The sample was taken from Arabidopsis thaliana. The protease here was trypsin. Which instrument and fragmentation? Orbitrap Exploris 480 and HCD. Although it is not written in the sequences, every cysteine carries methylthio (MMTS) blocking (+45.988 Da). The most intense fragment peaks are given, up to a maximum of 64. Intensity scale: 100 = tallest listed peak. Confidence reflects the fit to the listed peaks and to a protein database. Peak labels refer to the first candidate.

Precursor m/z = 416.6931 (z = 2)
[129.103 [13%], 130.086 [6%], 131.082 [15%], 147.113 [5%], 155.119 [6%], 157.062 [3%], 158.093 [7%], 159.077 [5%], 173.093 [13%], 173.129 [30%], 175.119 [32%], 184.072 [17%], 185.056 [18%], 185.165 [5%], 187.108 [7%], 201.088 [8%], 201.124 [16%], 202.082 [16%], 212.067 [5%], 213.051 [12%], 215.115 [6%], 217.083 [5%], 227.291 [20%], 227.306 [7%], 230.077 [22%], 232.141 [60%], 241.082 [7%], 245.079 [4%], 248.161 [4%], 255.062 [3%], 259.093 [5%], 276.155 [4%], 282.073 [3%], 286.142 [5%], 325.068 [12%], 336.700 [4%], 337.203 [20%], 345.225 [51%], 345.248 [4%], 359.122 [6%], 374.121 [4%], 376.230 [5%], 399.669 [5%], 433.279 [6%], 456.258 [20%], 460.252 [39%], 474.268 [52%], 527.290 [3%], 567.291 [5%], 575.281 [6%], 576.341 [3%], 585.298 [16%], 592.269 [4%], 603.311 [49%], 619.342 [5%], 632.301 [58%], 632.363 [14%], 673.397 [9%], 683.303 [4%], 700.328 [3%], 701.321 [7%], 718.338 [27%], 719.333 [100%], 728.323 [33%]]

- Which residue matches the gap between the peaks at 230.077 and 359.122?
  Taking the difference yields 129.045, in agreement with glutamate (E), residue mass 129.043.

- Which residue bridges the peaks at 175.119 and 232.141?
  Gap of 57.022 observed, consistent with residue mass 57.021 for glycine (G).

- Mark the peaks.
  175.119 y1, 232.141 y2, 345.225 y3, 474.268 y4, 603.311 y5, 718.338 y6, 230.077 b2, 359.122 b3, 158.093 y1-NH3, 215.115 y2-NH3, 456.258 y4-H2O, 585.298 y5-H2O, 700.328 y6-H2O, 212.067 b2-H2O, 213.051 b2-NH3, 202.082 a2, 217.083 DE-CO internal, 241.082 EE-H2O internal, 245.079 DE internal, 259.093 EE internal, 374.121 DEE internal

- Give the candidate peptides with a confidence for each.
  NDEELGR
Conf.: firm
Alternatives: none close

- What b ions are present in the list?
  b2 and b3.